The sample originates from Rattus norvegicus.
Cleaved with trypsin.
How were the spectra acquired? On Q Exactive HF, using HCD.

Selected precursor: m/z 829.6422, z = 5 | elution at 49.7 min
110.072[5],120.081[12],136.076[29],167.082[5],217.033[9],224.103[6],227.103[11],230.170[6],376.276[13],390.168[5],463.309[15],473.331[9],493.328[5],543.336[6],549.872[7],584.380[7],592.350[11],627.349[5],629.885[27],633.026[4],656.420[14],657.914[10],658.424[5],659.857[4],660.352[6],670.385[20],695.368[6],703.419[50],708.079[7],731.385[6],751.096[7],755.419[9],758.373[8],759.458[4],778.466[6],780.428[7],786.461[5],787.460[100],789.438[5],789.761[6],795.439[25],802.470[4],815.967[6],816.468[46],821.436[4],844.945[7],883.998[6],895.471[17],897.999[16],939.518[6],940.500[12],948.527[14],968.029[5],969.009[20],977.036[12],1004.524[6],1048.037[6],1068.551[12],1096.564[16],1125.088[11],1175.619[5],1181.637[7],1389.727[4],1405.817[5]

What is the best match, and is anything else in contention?
[+229.1629]-K[+229.1629]SPLTIC[+57.0215]FPEYTGPSAFTEAVAHIQGQYESK[+229.1629]
Confidence: firm, 99%
Not ruled out: -

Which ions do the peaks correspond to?
703.419 b8++, 816.468 b10++, 136.076 Y immonium, 629.885 b7++, 969.009 y15++, 895.471 y14++, 1096.564 y18++, 897.999 b11++, 463.309 y2+, 948.527 b12++, 376.276 y1+, 120.081 F immonium, 1068.551 y7+, 977.036 b13++, 940.500 y6+, 1125.088 y19++, 227.103 int PE, 592.350 y3+, 755.419 y4+, 549.872 b6++, 780.428 y12++, 1181.637 y8+, 844.945 y13++, 230.170 whole tag, 695.368 y10++, 731.385 y18+++, 1004.524 y16++, 1048.037 y17++, 660.352 y9++ M+1, 939.518 b12-H2O++, 1405.817 b8+, 968.029 b13-H2O++, 110.072 H immonium, 493.328 b5++, 390.168 int PEY, 1175.619 y20++, 659.857 y9++, 1389.727 y10+

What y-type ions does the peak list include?
y1, y2, y3, y4, y6, y7, y8, y9, y10, y12, y13, y14, y15, y16, y17, y18, y19 and y20.

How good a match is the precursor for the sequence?
We calculate m/z 829.6392, so the error is +3.6 ppm.

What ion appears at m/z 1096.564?
m/z 1096.564 is identified as y18++, representing the last 18 residues (PSAFTEAVAHIQGQYESK), charge 2+.